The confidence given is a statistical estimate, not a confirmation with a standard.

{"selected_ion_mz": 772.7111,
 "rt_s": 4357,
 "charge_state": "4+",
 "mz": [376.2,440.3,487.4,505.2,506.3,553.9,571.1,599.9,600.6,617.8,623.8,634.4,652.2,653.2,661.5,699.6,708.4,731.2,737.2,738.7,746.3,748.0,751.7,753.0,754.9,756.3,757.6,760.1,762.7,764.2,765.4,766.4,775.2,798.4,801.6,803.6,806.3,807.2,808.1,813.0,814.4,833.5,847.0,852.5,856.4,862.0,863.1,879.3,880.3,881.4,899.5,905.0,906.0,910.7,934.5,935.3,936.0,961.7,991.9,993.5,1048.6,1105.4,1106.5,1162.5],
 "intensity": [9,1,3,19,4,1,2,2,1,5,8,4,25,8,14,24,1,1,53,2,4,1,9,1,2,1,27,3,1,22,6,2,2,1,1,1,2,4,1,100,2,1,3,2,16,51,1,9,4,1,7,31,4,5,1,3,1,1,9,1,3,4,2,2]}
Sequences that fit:
#1 (tmt)-K(tmt)K(tmt)PAPATEAESALNLNLFEK(tmt)	99%
Formula: C129[13C]16H239N29[15N]4O39
Theoretical neutral mass: 3086.8151 Da
Error: +0.1 ppm
Share of listed intensity explained: 71%
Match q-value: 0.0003
Species: Mus musculus
Neutral mass: 3086.815 Da
What each peak is: 376.2 (y1); 505.2 (y2); 652.2 (y3); 765.4 (y4); 879.3 (y5); 856.4 (b10 2+); 899.5 (b11 2+); 935.3 (b12 2+); 623.8 (b12 3+); 991.9 (b13 2+); 661.5 (b13 3+); 1048.6 (b14 2+); 699.6 (b14 3+); 1105.4 (b15 2+); 737.2 (b15 3+); 813.0 (b17 3+); 862.0 (b18 3+); 487.4 (y2-H2O); 634.4 (y3-H2O); 847.0 (b10-H2O 2+); 506.3 (y2 isotope); 653.2 (y3 isotope); 766.4 (y4 isotope); 880.3 (y5 isotope)

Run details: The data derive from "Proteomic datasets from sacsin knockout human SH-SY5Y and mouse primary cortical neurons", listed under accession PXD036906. The sample material stems from Mus musculus. Proteolysis was carried out with trypsin. Ion dissociation was performed by CID. Fragment tolerance: 0.5 m/z.